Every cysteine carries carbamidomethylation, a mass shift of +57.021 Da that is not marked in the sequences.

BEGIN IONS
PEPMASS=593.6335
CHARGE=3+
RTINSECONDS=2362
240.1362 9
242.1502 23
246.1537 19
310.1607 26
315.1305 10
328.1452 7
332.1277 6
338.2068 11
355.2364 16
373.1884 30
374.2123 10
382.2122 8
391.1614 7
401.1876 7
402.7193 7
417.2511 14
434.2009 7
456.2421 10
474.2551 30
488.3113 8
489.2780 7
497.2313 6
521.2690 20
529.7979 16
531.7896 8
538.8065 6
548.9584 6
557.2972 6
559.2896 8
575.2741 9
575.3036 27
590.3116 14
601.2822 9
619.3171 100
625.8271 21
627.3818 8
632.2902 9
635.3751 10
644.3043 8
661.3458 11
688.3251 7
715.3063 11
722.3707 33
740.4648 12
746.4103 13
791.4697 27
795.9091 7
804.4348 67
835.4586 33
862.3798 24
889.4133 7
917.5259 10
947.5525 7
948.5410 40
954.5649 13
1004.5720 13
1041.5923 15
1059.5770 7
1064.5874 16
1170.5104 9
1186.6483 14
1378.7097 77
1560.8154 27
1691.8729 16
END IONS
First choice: SMS[-18.0106]LGAADFIGKPFEAR
ID confidence: 50%
Competing matches: S[-18.0106]MSLGAADFIGKPFEAR - 40%
Protein match: Two-component receiver domain protein (CCNA_00625, A0A0H3C5W1)
Protein's organism: Caulobacter vibrioides
Precursor neutral mass: 1777.879 Da
Peak identities under the best match: y5 at 619.3171; y13 at 1378.7097; y7 at 804.4348; a4 at 373.1884; y15 at 1560.8154; y5(2+) at 310.1607; b9 at 862.3798; int LGA at 242.1502; y11(2+) at 625.8271; y2 at 246.1537; y16 at 1691.8729; y9 at 1064.5874; y10(2+) at 590.3116; y14(2+) at 746.4103; y12(2+) at 661.3458; b8 at 715.3063; y8 at 917.5259; int GAAD at 315.1305; y6(2+) at 374.2123; int S[-18.0106]LG at 240.1362; b4 at 401.1876; y7(2+) at 402.7193

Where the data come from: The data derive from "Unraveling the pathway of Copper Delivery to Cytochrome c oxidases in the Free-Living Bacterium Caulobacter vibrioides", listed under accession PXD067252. The sample was obtained from Caulobacter vibrioides NA1000. Sample details: strain: NA1000; material: whole cells. Enzyme used for proteolysis: trypsin. Mass spectrometer: timsTOF Pro.